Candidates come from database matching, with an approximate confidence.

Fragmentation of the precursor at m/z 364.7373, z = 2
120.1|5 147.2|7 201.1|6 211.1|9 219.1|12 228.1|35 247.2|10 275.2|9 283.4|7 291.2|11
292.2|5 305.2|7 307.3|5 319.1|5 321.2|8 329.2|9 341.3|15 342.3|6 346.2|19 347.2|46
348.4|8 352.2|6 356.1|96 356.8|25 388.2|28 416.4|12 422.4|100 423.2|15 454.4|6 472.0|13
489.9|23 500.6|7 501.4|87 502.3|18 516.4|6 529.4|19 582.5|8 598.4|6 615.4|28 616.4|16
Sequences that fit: {"LNLIAGK": 0.50, "INILAGK": 0.50}
Measured neutral mass: 727.460 Da
Fragment assignments, taking the likeliest candidate: y1 +K 147.2, y3 +AG 275.2, y4 +I 388.2, y5 +L 501.4, y6 +N 615.4, b2 +LN 228.1, b3 +L 341.3, b4 +I 454.4, b6 +AG 582.5, y6-17 598.4, b2-17 211.1, prec-18^2 356.1, y5 13C 502.3

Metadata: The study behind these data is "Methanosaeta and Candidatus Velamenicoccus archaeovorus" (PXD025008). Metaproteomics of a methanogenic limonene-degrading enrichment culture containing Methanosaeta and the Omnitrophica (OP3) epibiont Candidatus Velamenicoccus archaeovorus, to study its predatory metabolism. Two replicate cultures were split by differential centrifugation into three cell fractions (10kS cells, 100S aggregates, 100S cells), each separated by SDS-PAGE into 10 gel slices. The sample: run type: fraction series; organism: Methanosaeta and Candidatus Velamenicoccus archaeovorus (enrichment culture); material: cells; medium: methanogenic medium with limonene as carbon source; fraction: gel slice 01. Proteolysis was carried out with trypsin. Data were collected with CID fragmentation on LTQ Orbitrap Velos. Fragment m/z values are accurate only to about 0.5.